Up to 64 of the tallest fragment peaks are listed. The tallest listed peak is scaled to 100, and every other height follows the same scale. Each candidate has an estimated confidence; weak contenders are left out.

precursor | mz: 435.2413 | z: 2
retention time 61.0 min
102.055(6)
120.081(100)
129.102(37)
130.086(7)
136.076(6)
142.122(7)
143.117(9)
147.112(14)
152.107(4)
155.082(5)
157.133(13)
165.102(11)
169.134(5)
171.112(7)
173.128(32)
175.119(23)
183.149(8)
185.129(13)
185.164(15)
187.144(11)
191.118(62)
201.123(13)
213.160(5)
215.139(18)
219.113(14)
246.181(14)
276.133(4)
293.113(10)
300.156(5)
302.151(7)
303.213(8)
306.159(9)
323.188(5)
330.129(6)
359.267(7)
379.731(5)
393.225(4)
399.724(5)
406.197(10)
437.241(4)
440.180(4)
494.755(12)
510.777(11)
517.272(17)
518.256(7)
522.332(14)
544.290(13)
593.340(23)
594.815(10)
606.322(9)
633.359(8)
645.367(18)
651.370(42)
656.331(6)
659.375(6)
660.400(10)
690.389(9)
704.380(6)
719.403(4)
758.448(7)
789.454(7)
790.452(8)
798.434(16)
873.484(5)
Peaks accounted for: 147.112 [y1 +K], 246.181 [y2 +V], 359.267 [y3 +L], 522.332 [y4 +Y], 651.370 [y5 +E], 798.434 [y6 +F], 399.724 [y6++], 219.113 [b2 +AF], 129.102 [y1-H2O], 130.086 [y1-NH3], 633.359 [y5-H2O], 191.118 [a2], 406.197 [internal EYL], 440.180 [internal FEY], 102.055 [immonium E], 120.081 [immonium F], 136.076 [immonium Y]
Possible identities:
  AFEYLVK (confidence 99%)
Molecular formula: C43H64N8O11
Monoisotopic mass: 868.4695 Da
Precursor mass error: -1.6 ppm
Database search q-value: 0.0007
Residues the ladder does not order: none
Likely also present: LTVDDIKNLDR/3 at m/z 434.57, with 175.119 [y1], 215.139 [b2], 517.272 [y4], 645.367 [y5], 758.448 [y6], 873.484 [y7]

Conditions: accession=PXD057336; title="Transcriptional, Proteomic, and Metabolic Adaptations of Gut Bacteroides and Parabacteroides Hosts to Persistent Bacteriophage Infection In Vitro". Enzymatic digestion was performed using trypsin. Instrument and fragmentation method: Orbitrap Exploris 480, HCD.